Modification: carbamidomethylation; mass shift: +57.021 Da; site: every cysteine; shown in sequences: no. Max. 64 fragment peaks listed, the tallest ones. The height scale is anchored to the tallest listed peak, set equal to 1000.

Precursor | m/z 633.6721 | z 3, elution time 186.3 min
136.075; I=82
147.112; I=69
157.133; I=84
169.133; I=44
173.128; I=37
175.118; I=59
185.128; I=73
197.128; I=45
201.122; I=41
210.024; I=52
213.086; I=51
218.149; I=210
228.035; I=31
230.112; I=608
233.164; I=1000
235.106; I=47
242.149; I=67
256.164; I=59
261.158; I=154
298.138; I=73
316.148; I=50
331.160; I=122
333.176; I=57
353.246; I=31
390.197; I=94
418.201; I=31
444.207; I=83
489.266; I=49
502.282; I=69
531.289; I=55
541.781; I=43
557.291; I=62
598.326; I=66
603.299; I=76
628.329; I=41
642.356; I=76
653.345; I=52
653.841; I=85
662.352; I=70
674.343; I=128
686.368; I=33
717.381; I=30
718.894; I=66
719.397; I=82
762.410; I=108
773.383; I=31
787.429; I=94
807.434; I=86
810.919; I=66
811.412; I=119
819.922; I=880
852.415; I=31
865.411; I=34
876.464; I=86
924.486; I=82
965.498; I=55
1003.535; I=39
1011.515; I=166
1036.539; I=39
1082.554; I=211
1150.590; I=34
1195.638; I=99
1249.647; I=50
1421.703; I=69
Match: FIN(deam)SLQLASHLANVGDAK
Estimated probability: 99%
Close rivals: none close
Modifications: deamidation on N3
Molecular formula: C84H135N23O27
Theoretical neutral mass: 1897.9898 Da
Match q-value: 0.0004
Precursor neutral mass: 1897.994 Da
Order not shown by the fragments: A12-N13
Marked peaks: 147.112: y1; 218.149: y2; 333.176: y3; 390.197: y4; 489.266: y5; 674.343: y7; 787.429: y8; 924.486: y9; 1011.515: y10; 1082.554: y11; 541.781: y11 2+; 1195.638: y12; 598.326: y12 2+; 662.352: y13 2+; 718.894: y14 2+; 762.410: y15 2+; 819.922: y16 2+; 876.464: y17 2+; 261.158: b2; 201.122: y2-NH3; 316.148: y3-NH3; 653.345: y13-H2O 2+; 653.841: y13-NH3 2+; 810.919: y16-H2O 2+; 811.412: y16-NH3 2+; 233.164: a2; 157.133: internal LA-CO; 185.128: internal LA; 242.149: internal LQ; 444.207: internal N(deam)SLQ; 719.397: y14 2+ M+1

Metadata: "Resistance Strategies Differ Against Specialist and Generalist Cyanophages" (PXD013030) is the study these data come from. Sample conditions: organism: Synechococcus; treatment: cyanophage infection. Protease: trypsin. Instrument = Q Exactive; fragmentation = HCD.